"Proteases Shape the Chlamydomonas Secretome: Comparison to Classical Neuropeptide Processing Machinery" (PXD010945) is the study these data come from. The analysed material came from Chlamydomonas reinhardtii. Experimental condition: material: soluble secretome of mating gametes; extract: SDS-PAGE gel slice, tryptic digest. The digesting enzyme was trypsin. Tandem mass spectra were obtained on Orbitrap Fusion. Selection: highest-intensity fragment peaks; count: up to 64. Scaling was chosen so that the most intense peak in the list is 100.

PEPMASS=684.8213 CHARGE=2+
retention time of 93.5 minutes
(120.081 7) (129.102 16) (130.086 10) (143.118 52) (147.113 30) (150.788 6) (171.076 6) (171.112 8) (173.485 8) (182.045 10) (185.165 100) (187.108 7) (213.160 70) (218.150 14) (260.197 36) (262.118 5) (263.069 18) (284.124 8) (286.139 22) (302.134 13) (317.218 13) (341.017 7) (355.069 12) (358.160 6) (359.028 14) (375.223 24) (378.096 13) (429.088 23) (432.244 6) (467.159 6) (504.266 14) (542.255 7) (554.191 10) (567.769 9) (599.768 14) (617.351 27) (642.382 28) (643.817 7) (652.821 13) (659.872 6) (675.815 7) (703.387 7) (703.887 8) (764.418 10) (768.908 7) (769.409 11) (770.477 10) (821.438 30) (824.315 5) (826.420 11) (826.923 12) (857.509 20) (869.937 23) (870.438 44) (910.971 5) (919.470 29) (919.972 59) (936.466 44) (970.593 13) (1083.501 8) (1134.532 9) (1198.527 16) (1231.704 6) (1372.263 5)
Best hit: GLDM[Oxidation]DGFLEDIK
Confidence in the match: 99%
Close rivals: n/a
Modifications: oxidation on M4 | Precursor error: +0.1 ppm | Measured neutral mass: 1367.628 Da | Order not shown by the fragments: G1-L2
Interpreted peaks: immonium F 120.081, y1-H2O 129.102, y1-NH3 130.086, a2 143.118, y1 147.113, b2 171.112, y2 260.197, b3 286.139, int. LED 358.160, y3 375.223, int. DM[Oxidation]D 378.096, int. M[Oxidation]DGF 467.159, y4 504.266, y9++ 542.255, y10-CH4SO++ 567.769, y10++ 599.768, y5 617.351, precursor-CH4SO++ 652.821, precursor-H2O++ 675.815, y6 764.418, y7 821.438, y8 936.466, y9 1083.501, y10-CH4SO 1134.532, y10 1198.527